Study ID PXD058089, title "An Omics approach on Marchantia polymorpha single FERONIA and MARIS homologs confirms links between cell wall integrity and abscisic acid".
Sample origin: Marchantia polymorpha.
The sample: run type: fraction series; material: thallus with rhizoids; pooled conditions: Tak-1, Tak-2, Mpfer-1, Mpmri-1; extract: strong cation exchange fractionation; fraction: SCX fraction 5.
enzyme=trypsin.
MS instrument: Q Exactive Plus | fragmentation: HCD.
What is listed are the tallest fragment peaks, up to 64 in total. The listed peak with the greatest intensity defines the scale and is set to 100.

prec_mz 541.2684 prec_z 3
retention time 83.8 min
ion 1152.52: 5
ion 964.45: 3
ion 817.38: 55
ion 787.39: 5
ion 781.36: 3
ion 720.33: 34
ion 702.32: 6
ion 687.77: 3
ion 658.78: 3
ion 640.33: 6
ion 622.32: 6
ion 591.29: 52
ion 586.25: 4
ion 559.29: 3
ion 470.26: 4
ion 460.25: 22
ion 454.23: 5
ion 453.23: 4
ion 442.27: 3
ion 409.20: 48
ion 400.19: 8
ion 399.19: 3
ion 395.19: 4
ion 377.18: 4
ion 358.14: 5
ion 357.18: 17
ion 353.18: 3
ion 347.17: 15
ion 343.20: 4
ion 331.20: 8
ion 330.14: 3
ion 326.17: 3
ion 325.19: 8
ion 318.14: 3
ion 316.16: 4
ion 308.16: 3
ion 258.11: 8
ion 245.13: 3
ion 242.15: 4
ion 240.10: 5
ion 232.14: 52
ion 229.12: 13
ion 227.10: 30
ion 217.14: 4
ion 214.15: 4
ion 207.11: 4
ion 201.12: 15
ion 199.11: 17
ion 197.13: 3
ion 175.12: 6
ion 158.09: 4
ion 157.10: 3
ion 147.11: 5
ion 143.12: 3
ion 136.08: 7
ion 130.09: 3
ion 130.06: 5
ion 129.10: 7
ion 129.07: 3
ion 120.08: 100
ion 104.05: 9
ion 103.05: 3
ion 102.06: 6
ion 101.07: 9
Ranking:
1. VEQLTSFPEMLDGR [0.99]
Modifications: none; Calculated monoisotopic mass: 1620.7818 Da; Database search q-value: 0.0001; Precursor neutral mass: 1620.783 Da
Peaks accounted for: y1 175.12 | y2 232.14 | y3 347.17 | y4 460.25 | y5 591.29 | y6 720.33 | y7 817.38 | y7^2 409.20 | y8 964.45 | b2 229.12 | b3 357.18 | b4 470.26 | y1-NH3 158.09 | y3-NH3 330.14 | y6-H2O 702.32 | y7-H2O^2 400.19 | b6-H2O 640.33 | b7-H2O 787.39 | a2 201.12 | int. PE-CO 199.11 | int. QL-CO 214.15 | int. PE 227.10 | int. EQ-H2O 240.10 | int. QL 242.15 | int. FP 245.13 | int. EQ 258.11 | int. QLT-H2O 325.19 | int. QLT 343.20 | int. PEM 358.14 | int. PEMLD 586.25 | Imm-Q 101.07 | Imm-E 102.06 | Imm-M 104.05 | Imm-F 120.08